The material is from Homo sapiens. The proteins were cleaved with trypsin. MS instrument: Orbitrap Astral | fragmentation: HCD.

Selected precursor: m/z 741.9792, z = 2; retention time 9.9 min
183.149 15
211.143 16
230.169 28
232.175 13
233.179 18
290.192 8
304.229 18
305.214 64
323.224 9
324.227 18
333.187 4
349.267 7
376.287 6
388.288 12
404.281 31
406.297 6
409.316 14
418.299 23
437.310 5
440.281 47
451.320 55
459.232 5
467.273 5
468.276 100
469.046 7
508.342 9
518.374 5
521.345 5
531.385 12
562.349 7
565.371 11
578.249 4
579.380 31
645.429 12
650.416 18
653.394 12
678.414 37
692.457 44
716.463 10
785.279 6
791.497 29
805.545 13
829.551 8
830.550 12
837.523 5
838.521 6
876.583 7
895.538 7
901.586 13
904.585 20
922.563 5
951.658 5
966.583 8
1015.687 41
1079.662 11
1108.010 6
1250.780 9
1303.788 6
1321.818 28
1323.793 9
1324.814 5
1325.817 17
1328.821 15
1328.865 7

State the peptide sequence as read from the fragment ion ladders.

The neutral mass is 1481.944 Da for the 2+ precursor at m/z 741.9792.

Reading from the C-terminal end, the y series starts at water plus a proton (19.018):
y1 451.320: +432.302 = K(+304.21)
y2 579.380: +128.060 = Q
y3 692.457: +113.077 = L/I
y4 805.545: +113.088 = L/I
y6 1015.687: +210.142 = a gap that fits L/I + P (order open)
Intact peptide (MH+) less the final y ion: 467.26 = Y with the terminal +304.21

From a start of one proton (1.007), the b ions read from the N-terminal end:
b1 468.276: +467.269 = Y with the terminal +304.21
b3 678.414: +210.138 = a gap that fits L/I + P (order open)
b4 791.497: +113.083 = L/I
b5 904.585: +113.088 = L/I
Step from the final b ion to the whole peptide (MH+ - H2O): 560.36 = a gap that fits K(+304.21) + Q (order open)

What the steps support is [+304.2071]-Y{210.138}LLQK[+304.2071]; they leave the rest open. Mass does not tell L from I, so L stands for either.

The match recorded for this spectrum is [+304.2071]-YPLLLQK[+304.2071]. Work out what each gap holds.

Gap 210.138 -> PL (210.137)
Peptide mass: 1481.947 Da (calculated).

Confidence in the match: 0.95
Fragment assignments:
468.276  b1
305.214  intact tag
451.320  y1
440.281  a1
692.457  y3
1015.687  y6
678.414  b3
579.380  y2
791.497  b4
904.585  b5
324.227  internal PLL
650.416  a3
211.143  internal PL
183.149  internal PL-CO
805.545  y4
565.371  internal PLLLQ
508.342  y6^2
876.583  a5
562.349  y2-NH3
437.310  internal PLLL